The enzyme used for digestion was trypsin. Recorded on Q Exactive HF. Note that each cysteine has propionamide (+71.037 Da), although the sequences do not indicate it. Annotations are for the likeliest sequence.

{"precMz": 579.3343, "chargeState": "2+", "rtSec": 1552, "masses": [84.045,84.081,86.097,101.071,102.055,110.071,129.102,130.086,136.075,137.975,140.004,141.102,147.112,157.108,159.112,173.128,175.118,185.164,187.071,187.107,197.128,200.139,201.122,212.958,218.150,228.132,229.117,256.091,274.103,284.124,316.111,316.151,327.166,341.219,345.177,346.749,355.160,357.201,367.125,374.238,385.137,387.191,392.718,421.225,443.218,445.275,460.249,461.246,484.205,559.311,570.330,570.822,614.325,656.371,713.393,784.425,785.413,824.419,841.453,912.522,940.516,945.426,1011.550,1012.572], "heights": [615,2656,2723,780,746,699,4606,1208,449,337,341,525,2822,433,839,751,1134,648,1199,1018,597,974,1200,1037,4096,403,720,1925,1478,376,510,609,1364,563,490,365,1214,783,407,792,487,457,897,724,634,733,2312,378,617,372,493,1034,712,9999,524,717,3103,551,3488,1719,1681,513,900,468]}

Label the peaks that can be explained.
129.102 = y1-H2O+, 218.150 = y2+, 841.453 = b8+, 147.112 = y1+, 86.097 = L/I immonium, 84.081 = K-NH3 immonium, 912.522 = a9+, 940.516 = b9+, 130.086 = y1-NH3+, 201.122 = y2-NH3+, 570.822 = p-NH3++, 200.139 = y2-H2O+, 1011.550 = b10+, 392.718 = b7++, 374.238 = y4+, 357.201 = b6++, 102.055 = E immonium, 445.275 = y5+, 421.225 = b8++, 784.425 = b7+, 614.325 = b5+, 84.045 = E-H2O immonium, 824.419 = b8-NH3+, 713.393 = b6+, 570.330 = p-H2O++, 387.191 = b3+, 228.132 = int(VAG)

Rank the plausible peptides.
RTEINVAGVAK (0.99)

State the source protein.
Cordon-bleu WH2 repeat protein like 1 (COBLL1, A0A3Q1NNE9), residues 618 to 628.

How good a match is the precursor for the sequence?
Referenced to the computed m/z of 579.3355, the error is -2.0 ppm.

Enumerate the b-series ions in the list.
b3, b5, b6, b7, b8, b9 and b10.

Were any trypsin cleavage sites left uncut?
1 missed: after R1.